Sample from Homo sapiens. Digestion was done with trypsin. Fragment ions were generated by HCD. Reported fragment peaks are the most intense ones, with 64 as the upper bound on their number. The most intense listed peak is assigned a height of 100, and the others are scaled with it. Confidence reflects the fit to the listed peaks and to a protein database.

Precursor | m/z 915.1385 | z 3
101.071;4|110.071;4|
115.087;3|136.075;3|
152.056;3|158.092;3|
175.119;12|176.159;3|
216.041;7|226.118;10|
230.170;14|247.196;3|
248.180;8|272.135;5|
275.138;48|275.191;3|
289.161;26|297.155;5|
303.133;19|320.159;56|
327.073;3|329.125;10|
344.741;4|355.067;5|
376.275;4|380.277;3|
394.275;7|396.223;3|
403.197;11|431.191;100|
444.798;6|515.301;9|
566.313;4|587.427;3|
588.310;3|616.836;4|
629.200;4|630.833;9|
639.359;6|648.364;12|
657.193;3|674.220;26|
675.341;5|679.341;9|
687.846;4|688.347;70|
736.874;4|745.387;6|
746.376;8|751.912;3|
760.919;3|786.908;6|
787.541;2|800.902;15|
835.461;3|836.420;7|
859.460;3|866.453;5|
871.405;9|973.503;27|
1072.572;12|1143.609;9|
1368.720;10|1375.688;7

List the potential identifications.
(+229.16)-K(+229.16)TVTY(+79.97)EDPQAVGGLASALDNR
Probability: 0.98
Next best: n/a

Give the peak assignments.
688.347: b7^2
973.503: y10
289.161: y2
800.902: b9^2
230.170: tag ion
1072.572: y11
175.119: y1
1368.720: y14
679.341: b7-18^2
1143.609: y12
630.833: b6^2
746.376: y7
216.041: immonium Y(ph)
1375.688: b7
836.420: b10^2
394.275: b3^2
444.798: b4^2
297.155: int(PQA)
272.135: y2-17
675.341: y6
566.313: b5^2
736.874: b8^2
101.071: immonium Q
344.741: b2^2
396.223: int(PQAV)
587.427: b1
136.075: immonium Y
588.310: y5
158.092: y1-17
859.460: y8
787.541: b3

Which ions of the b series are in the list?
b1, b2, b3, b4, b5, b6, b7, b8, b9 and b10.

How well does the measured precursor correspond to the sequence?
A theoretical m/z of 915.1404 puts the error at -2.1 ppm.